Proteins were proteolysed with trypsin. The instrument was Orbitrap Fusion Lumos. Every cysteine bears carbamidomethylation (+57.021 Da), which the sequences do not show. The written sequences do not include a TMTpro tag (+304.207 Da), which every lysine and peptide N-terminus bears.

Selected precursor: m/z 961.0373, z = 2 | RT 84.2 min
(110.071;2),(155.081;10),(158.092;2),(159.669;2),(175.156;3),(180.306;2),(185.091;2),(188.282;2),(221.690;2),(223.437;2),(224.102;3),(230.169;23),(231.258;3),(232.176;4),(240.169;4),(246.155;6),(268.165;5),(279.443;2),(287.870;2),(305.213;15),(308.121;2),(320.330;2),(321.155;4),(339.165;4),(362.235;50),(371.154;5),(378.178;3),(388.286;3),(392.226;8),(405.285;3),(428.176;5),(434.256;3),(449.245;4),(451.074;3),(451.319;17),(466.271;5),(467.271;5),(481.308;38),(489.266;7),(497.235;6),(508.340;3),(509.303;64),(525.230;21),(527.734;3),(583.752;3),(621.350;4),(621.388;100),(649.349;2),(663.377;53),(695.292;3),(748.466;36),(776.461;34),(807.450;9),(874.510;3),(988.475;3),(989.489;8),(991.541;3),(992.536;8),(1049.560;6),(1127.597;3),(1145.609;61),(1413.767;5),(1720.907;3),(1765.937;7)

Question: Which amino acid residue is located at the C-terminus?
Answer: Lysine (K)

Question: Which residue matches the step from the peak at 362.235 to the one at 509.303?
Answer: gap=147.068; residue=phenylalanine (F); residue mass=147.068

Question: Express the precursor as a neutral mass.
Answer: M = (m/z − 1.00728) × 2 = 1920.060 Da.

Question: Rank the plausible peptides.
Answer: GFPGLPGPSGEP[Oxidation]GK
Conf.: 90%

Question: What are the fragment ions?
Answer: 155.08 = internal PG, 185.09 = internal PS, 268.17 = internal PGL, 305.21 = tag ion, 339.17 = internal PGPS, 362.24 = b1, 371.15 = internal PSGE, 451.32 = y1, 481.31 = a2, 508.34 = y2, 509.30 = b2, 525.23 = internal PGPSGE, 621.39 = y3, 649.35 = y11-H2O 2+, 663.38 = b4, 748.47 = a5, 776.46 = b5, 807.45 = y5, 991.54 = y7, 1127.60 = y9-H2O, 1145.61 = y9

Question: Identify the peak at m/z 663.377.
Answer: m/z 663.377 is labelled b4, which refers to the first 4 residues (GFPG), charge 1+.